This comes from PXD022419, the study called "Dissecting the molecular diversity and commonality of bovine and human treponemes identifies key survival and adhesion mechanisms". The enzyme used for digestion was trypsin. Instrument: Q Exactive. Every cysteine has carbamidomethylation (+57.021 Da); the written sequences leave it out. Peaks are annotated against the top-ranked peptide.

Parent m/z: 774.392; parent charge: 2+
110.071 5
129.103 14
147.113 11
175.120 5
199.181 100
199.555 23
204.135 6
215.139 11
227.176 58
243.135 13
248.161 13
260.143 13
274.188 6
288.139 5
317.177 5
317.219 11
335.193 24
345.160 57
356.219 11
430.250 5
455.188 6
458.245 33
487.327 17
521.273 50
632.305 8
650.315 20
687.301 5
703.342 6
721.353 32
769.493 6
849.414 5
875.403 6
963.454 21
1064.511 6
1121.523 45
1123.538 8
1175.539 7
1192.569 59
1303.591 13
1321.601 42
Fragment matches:
199.181	a2
1192.569	y11
227.176	b2
521.273	y4
1121.523	y10
1321.601	y12
721.353	y6
335.193	y3
963.454	y8
650.315	y5
129.103	y1-H2O
248.161	y2
243.135	internal LE
1303.591	y12-H2O
215.139	internal LE-CO
356.219	b3
147.113	y1
632.305	y5-H2O
1175.539	y11-NH3
703.342	y6-H2O
1064.511	y9
849.414	y7
Top hit: ILEAGTNQAEWSTK
Match confidence: 99%
Molecular formula: C67H106N18O24 | Explained intensity: 72% | Bonds covered: 12 of 13 | Source protein: BMP family ABC transporter substrate-binding protein (tpn, A0A0B7GZX0) | Location: 69-82 | Measured neutral mass: 1546.769 Da | Cleavage: one end was not made by the enzyme